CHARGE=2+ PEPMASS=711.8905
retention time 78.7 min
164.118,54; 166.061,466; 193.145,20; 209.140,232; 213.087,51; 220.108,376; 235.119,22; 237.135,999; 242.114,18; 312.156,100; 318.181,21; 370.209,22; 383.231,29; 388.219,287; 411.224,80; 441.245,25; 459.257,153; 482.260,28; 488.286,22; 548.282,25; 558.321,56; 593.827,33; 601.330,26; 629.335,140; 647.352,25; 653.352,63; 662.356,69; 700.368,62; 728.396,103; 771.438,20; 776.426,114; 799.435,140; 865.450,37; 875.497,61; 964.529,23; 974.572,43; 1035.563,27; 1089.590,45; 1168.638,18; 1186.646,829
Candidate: VHPDVVFAVAPGSK 0.99
Modified residues: none
Theoretical neutral mass: 1421.7667 Da
Error: -0.2 ppm
Backbone bonds with an ion: 9 of 13
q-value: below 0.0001
From protein: Aconitate hydratase A (aco, O67656)
Taxon: Aquifex aeolicus
Precursor neutral mass: 1421.766 Da
Residues the ladder does not order: F7-A8, P11-K14
Labelled peaks: 388.22 [y4], 459.26 [y5], 558.32 [y6], 776.43 [y8], 875.50 [y9], 974.57 [y10], 1089.59 [y11], 1186.65 [y12], 593.83 [y12 2+], 662.36 [y13 2+], 237.14 [b2], 548.28 [b5], 647.35 [b6], 865.45 [b8], 964.53 [b9], 1035.56 [b10], 370.21 [y4-H2O], 441.25 [y5-H2O], 1168.64 [y12-H2O], 653.35 [y13-H2O 2+], 629.34 [b6-H2O], 209.14 [a2], 213.09 [int. PD], 235.12 [int. HP], 242.11 [int. PGS], 312.16 [int. PDV], 318.18 [int. VFA], 411.22 [int. PDVV]

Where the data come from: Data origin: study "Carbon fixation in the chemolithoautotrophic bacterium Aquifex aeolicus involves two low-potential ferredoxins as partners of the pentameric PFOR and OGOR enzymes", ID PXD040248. Taxonomy: Aquifex aeolicus. Sample details: strain: VF5; material: cells; medium: SME mineral medium with H2/CO2 and thiosulfate; time: late exponential phase; extract: soluble fraction. Cleaved with trypsin. These are HCD spectra acquired on Q Exactive.